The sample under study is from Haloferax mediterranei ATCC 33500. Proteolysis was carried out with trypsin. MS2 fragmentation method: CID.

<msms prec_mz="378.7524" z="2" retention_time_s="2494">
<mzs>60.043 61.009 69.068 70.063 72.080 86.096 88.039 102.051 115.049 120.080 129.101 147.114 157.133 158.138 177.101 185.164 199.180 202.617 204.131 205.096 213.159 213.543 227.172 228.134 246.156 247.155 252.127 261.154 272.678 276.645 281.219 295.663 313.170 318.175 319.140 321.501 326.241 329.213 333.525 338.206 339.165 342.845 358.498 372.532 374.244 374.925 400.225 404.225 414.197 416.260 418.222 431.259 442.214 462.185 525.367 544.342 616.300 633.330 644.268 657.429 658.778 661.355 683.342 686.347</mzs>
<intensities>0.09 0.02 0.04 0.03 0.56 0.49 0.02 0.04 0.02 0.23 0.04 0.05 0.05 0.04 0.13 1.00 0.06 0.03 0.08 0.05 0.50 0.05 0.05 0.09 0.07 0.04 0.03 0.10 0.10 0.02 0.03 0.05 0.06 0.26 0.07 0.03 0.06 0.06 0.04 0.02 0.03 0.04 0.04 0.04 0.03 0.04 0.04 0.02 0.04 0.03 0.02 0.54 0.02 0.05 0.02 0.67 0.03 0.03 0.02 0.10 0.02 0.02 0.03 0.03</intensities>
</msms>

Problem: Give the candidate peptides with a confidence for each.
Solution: VLIIGGGK
Reliability: 0.99

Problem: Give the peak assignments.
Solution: a(2) = 185.164, y(6) = 544.342, imm(V) = 72.080, y(5) = 431.259, b(2) = 213.159, imm(L/I) = 86.096, y(4) = 318.175, y(6)²⁺ = 272.678, y(7) = 657.429, y(3) = 261.154, internal IGG = 228.134, y(2) = 204.131, y(7)²⁺ = 329.213, internal LI-CO = 199.180, b(3) = 326.241, internal LI = 227.172, y(1) = 147.114, y(1)-H2O = 129.101, internal GG = 115.049